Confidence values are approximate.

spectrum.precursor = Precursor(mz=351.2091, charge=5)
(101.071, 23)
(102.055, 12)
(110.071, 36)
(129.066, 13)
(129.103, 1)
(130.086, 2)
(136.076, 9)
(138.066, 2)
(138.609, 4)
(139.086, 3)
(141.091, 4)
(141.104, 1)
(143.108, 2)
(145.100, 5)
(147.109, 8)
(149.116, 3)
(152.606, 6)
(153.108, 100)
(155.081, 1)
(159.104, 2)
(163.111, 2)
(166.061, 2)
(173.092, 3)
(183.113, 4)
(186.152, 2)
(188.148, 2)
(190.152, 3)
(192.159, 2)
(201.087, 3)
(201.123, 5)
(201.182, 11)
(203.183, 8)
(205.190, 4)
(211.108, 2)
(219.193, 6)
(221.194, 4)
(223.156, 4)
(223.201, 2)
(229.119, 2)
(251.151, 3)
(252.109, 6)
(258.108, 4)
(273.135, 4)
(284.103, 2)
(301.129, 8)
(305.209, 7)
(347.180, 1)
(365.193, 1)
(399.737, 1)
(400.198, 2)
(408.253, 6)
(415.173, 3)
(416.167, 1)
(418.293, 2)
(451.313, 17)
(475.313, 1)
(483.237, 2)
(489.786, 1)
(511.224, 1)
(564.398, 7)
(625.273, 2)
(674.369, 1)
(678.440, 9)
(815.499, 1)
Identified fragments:
451.313 → y1+ +K(itraq8)
564.398 → y2+ +L
678.440 → y3+ +N
815.499 → y4+ +H
408.253 → y4++
489.786 → y5++ +Y
418.293 → b1+ +(itraq8)-I
475.313 → b2+ +G
399.737 → y4-NH3++
258.108 → GAE internal
365.193 → HNL internal
415.173 → YHN internal
102.055 → E immonium
110.071 → H immonium
136.076 → Y immonium
305.209 → whole tag
Plausible peptides:
- (itraq8)-IGAEVYHNLK(itraq8), probability 0.99
Elemental formula: C66[13C]14H130N20[15N]2O21
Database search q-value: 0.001
Observed mass: 1751.009 Da

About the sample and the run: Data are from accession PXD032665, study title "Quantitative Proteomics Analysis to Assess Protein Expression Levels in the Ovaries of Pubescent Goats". The sample was sourced from Capra hircus. Recorded for this sample: strain: Anhui white goat; material: ovary; itraq mix: prepubertal and pubertal ovaries. For digestion, trypsin was used. Measured on Q Exactive HF.